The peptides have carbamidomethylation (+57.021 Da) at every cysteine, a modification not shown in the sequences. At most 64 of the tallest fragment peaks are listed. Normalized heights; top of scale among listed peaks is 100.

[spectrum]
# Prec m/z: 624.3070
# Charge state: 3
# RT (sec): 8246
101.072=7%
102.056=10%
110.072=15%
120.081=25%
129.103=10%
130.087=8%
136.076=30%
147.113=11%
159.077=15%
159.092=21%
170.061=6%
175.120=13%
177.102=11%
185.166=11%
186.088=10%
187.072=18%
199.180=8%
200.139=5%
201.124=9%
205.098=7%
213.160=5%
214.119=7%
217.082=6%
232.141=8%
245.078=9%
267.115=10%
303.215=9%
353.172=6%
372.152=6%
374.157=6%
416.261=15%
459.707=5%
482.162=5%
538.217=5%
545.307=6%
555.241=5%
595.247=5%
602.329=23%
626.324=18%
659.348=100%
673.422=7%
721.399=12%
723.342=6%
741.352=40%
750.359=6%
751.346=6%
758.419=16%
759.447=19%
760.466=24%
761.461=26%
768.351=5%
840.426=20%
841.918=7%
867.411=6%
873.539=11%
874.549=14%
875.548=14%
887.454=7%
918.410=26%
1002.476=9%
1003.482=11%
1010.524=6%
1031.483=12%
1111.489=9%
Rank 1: FVHEGYQGLVDGGDHIK
Match confidence: very likely
Calculated monoisotopic mass: 1869.9010 Da; Backbone bonds with an ion: 6 of 16; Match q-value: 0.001; From protein: ATP-dependent 6-phosphofructokinase, muscle type (PFKM, P08237); Location: 50-66; Termini: one end was not made by the enzyme; Residues the ladder does not order: F1-Q7, G12-I16
Interpreted peaks: Q immonium = 101.07, E immonium = 102.06, H immonium = 110.07, F immonium = 120.08, y_1-H2O = 129.10, y_1-NH3 = 130.09, Y immonium = 136.08, y_1 = 147.11, b_8++ = 459.71, y_6 = 626.32, y_7-H2O = 723.34, y_7 = 741.35, y_8 = 840.43, b_8 = 918.41, y_10 = 1010.52, b_9 = 1031.48

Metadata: Derived from Homo sapiens. Recorded for this sample: run type: pooled QC; method: Q Exactive HF-X, label-free data-dependent acquisition, unfractionated. The digesting enzyme was trypsin. Precursors were fragmented using HCD.